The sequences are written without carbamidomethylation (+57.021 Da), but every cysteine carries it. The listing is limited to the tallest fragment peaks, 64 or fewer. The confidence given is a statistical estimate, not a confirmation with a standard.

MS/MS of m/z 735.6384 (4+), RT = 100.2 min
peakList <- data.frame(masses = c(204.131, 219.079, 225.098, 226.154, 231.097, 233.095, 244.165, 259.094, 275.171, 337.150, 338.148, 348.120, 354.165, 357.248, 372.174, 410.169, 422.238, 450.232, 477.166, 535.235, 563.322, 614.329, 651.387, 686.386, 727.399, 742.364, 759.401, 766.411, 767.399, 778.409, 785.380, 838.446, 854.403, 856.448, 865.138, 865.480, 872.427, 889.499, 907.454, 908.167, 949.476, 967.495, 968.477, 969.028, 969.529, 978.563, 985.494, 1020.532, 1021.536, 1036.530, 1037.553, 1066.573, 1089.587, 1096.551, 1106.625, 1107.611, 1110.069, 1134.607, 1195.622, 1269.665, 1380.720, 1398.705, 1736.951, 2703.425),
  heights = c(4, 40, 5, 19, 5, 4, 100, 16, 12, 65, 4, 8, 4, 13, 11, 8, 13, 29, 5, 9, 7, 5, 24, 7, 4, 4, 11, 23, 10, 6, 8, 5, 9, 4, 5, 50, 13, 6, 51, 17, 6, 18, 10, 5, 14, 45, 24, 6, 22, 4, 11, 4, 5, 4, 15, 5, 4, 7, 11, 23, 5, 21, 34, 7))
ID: SMEEIYLHSLPIKEYQIVDFFLPK (confidence 99%)
Molecular formula: C140H211N29O38S; Monoisotopic mass: 2938.5191 Da; Error: +1.8 ppm; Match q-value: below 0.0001; Protein match: Small ribosomal subunit protein uS5 (SMACR_07419, A0A8S8ZMB3); Residues: 62-85; Organism: Sordaria macrospora
Interpreted peaks:
219.079  b2
225.098  int HS
226.154  y2-H2O
231.097  int EE-CO
244.165  y2
259.094  int EE
348.120  b3
354.165  int EEI-H2O
357.248  y3
372.174  int EEI
410.169  int DFF
477.166  b4
535.235  int EEIY
651.387  y5
759.401  int PIKEYQ
766.411  y6
865.480  y7
969.028  y16 2+
978.563  y8
1037.553  y17 2+
1089.587  y9-NH3
1106.625  y9
1269.665  y10
1380.720  y11-H2O
1398.705  y11
1736.951  y14
2703.425  y22-H2O

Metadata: Sample from Sordaria macrospora. The sample: strain: R19027 (wild type); genotype: wild type; genome: PRJNA391581; material: mycelium; time: 7 days; medium: BMM liquid medium; method: trypsin digestion, pH 8. The protease here was trypsin.